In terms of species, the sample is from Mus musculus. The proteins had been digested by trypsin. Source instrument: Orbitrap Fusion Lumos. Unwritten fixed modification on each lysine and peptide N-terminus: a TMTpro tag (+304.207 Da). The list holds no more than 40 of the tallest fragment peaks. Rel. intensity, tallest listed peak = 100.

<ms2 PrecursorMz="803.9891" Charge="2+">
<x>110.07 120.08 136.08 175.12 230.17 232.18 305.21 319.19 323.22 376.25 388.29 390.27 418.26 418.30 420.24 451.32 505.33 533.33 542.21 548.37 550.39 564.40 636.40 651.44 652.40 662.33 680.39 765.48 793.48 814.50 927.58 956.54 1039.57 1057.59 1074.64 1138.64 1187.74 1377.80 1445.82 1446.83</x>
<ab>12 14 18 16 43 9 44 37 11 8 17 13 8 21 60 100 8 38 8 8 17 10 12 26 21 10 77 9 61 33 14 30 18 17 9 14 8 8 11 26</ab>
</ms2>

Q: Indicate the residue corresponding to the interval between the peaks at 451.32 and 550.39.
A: Here the gap is 99.07, a match for valine (V) with its residue mass of 99.07.

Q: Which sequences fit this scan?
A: DLFIYTVK
Match confidence: high, 99%
Next best: n/a

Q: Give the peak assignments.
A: 120.08 is immonium F, 136.08 is immonium Y, 305.21 is tag ion, 420.24 is b1, 451.32 is y1, 505.33 is a2, 533.33 is b2, 550.39 is y2, 651.44 is y3, 652.40 is a3, 680.39 is b3, 765.48 is a4, 793.48 is b4, 814.50 is y4, 927.58 is y5, 956.54 is b5, 1039.57 is b6-H2O, 1057.59 is b6, 1074.64 is y6, 1138.64 is b7-H2O, 1187.74 is y7